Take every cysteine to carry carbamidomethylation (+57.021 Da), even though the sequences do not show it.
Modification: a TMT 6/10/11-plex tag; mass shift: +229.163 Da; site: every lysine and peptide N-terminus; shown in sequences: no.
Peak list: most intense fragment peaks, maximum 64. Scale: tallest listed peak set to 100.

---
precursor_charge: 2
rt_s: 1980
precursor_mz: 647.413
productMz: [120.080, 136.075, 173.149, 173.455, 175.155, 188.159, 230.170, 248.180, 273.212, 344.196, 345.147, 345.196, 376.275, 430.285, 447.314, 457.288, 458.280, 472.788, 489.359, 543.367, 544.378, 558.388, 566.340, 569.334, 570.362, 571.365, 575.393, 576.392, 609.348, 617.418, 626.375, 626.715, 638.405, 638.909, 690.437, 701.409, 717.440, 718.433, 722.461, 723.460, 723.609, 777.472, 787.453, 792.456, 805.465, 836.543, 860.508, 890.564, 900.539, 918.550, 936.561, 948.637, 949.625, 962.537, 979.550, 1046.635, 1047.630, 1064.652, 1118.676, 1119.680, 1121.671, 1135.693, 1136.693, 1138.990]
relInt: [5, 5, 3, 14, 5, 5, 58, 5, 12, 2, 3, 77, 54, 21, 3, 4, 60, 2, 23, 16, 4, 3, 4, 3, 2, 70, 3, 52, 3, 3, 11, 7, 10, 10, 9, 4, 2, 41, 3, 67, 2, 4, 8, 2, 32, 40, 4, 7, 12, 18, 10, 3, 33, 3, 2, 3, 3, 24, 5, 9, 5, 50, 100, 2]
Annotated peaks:
y(1) 376.275
y(2) 489.359
y(3) 576.392
y(4) 723.460
y(5) 836.543
y(6) 949.625
b(1) 345.196
b(2) 458.280
b(3) 571.365
b(4) 718.433
b(5) 805.465
b(6) 918.550
b(5)-H2O 787.453
b(6)-H2O 900.539
a(2) 430.285
a(3) 543.367
a(4) 690.437
a(5) 777.472
prec-H2O^2 638.405
immonium F 120.080
whole tag 230.170
prec-H2O^2 13C 638.909
Call: DLLFSLK
Assignment confidence: very strong
PTMs: only the fixed ones
Chemical formula: C56[13C]8H106N10[15N]2O15
Matched intensity: 67%
Backbone bonds with an ion: 6 of 6
Precursor neutral mass: 1292.811 Da
Order not fixed by the main ion series: none

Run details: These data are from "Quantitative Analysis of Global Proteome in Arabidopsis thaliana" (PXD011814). This sample is of Arabidopsis thaliana origin. Sample conditions: material: seedling. The peptides come from proteins digested with trypsin. Instrument: Q Exactive (fragmentation by HCD).